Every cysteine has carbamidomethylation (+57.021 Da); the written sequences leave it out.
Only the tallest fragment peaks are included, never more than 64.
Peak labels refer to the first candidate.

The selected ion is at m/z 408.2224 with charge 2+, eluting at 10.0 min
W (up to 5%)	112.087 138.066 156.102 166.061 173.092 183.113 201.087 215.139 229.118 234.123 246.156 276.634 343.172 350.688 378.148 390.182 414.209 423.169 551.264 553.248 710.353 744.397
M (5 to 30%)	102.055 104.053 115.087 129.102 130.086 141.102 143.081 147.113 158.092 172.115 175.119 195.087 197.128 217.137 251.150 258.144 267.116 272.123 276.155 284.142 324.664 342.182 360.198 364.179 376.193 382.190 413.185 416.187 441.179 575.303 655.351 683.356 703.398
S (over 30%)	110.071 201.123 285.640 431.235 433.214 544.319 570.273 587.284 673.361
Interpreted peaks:
y1 175.119
y2 246.156
y3 360.198
y4 431.235
y5 544.319
y6 673.361
y7 744.397
b2 143.081
b3 272.123
y1-NH3 158.092
y3-NH3 343.172
y4-NH3 414.209
y6-H2O 655.351
a2 115.087
Imm-E 102.055
Imm-R-NH3 112.087
Interpretation: AAELANAR
Match confidence: 99%
Not ruled out: none
Calculated monoisotopic mass: 814.4297 Da
Intensity explained: 22%
From protein: Nebulin-related-anchoring protein (NRAP, Q86VF7)
Residues: 1681-1688
Species: Homo sapiens
Order not shown by the fragments: none

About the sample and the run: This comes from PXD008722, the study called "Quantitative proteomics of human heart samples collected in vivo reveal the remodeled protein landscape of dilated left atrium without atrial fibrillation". Biological source: Homo sapiens. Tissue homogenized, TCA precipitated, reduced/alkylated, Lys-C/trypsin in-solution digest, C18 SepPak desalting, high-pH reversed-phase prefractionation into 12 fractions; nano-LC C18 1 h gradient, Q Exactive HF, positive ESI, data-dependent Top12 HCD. For digestion, trypsin was used. MS/MS fragmentation: HCD.